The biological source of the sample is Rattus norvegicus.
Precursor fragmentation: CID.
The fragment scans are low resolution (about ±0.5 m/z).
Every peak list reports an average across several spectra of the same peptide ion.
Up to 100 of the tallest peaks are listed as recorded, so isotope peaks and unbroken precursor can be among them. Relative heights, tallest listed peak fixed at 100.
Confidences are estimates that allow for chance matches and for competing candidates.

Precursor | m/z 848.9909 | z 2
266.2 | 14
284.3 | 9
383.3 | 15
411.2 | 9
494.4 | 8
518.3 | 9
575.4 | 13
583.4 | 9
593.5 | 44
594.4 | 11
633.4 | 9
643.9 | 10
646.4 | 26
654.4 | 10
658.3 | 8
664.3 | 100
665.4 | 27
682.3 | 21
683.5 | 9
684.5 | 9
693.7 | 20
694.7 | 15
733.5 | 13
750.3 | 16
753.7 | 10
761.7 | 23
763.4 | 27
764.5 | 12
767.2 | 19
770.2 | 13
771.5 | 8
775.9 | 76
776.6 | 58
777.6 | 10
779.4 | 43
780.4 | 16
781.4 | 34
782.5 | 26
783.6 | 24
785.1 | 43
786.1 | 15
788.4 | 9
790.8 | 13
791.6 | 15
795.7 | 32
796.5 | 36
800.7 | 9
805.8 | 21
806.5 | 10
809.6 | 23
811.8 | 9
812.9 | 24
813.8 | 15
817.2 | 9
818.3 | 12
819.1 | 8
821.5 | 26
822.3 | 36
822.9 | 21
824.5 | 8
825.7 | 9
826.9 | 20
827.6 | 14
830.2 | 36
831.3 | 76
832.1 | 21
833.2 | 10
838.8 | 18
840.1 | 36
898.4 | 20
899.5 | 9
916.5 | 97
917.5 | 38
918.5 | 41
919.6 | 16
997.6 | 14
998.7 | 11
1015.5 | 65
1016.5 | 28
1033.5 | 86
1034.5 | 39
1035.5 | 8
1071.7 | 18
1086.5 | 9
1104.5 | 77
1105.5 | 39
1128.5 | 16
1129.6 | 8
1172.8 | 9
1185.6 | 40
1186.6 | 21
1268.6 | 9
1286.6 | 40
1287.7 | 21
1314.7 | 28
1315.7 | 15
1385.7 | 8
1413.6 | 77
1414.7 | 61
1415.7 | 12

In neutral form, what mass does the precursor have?
Neutral mass = 2 × (m/z − 1.00728) = 1695.967 Da.

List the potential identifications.
- PTIVTGLVHDAPIVHK 0.99

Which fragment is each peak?
| m/z | ion |
|---|---|
| 664.3 | y6 |
| 916.5 | y8 |
| 1033.5 | b10 |
| 1104.5 | b11 |
| 1413.6 | b14 |
| 775.9 | b15(2+) |
| 1015.5 | y9 |
| 1414.7 | b14 13C |
| 593.5 | y11(2+) or y5 |
| 779.4 | y7 |
| 918.5 | b9 |
| 1286.6 | y12 |
| 1185.6 | y11 |
| 1105.5 | b11 13C |
| 1034.5 | b10 13C |
| 917.5 | y8 13C |
| 840.1 | precursor-H2O(2+) |
| 781.4 | b8 |
| 1314.7 | b13 |
| 1016.5 | y9 13C |
| 665.4 | y6 13C |
| 763.4 | b8-H2O |
| 1186.6 | y11 13C |
| 682.3 | b7 |
| 1287.7 | y12 13C |
| 898.4 | y8-H2O |
| 780.4 | y7 13C |
| 1128.5 | y10 |
| 919.6 | b9 13C |
| 383.3 | y3 or a4 |
| 1315.7 | b13 13C |
| 764.5 | b8-H2O 13C |
| 643.9 | y12(2+) |
| 654.4 | a7 |
| 899.5 | y8-H2O 13C |
| 411.2 | b4 |
| 1268.6 | y12-H2O |
| 1086.5 | b11-H2O |
| 1385.7 | y13 |
| 1129.6 | y10 13C |